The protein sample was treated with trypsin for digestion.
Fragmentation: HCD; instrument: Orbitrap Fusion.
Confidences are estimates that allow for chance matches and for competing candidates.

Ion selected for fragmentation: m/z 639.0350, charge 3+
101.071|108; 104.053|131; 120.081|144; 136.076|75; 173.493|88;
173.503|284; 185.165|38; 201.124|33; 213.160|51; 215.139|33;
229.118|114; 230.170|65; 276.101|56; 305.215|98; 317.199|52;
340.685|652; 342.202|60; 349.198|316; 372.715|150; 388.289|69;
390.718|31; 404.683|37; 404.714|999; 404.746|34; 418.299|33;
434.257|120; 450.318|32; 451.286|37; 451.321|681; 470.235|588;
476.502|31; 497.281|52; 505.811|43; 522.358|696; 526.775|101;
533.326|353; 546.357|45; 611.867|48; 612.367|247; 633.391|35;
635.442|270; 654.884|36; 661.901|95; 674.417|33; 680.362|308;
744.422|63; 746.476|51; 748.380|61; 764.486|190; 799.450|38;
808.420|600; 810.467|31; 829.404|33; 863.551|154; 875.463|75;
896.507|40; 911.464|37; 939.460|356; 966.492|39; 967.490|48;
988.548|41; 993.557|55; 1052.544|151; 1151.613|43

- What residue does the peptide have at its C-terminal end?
  K, that is, lysine.

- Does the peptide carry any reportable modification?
  Yes. Mods: a TMTpro tag on the N-terminus, oxidation on M3 and a TMTpro tag on K11.

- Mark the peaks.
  {"451.321": "y1 +K(tmtpro)", "522.358": "y2 +A", "635.442": "y3 +L", "764.486": "y4 +E", "863.551": "y5 +V", "434.257": "b1 +(tmtpro)-E", "533.326": "b2 +V", "680.362": "b3 +M(ox)", "808.420": "b4 +Q", "939.460": "b5 +M", "1052.544": "b6 +L", "1151.613": "b7 +V", "746.476": "y4-H2O", "744.422": "b4-CH4SO", "875.463": "b5-CH4SO", "988.548": "b6-CH4SO", "911.464": "a5", "185.165": "int LV-CO", "201.124": "int VE-CO", "213.160": "int LV", "229.118": "int VE", "276.101": "int M(ox)Q", "342.202": "int LVE", "101.071": "imm(Q)", "104.053": "imm(M)", "305.215": "cleaved tag"}

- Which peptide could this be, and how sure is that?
  (tmtpro)-EVM(ox)QMLVELAK(tmtpro) - firm, 99%

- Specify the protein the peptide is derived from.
  Glucose-6-phosphate isomerase (Gpi, P06745), residues 63 to 73; the same sequence is also encoded elsewhere (other genes: 1).

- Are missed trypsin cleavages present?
  Missed cleavages: none.

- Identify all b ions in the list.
  b1, b2, b3, b4, b5, b6 and b7.

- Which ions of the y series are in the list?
  y1, y2, y3, y4 and y5.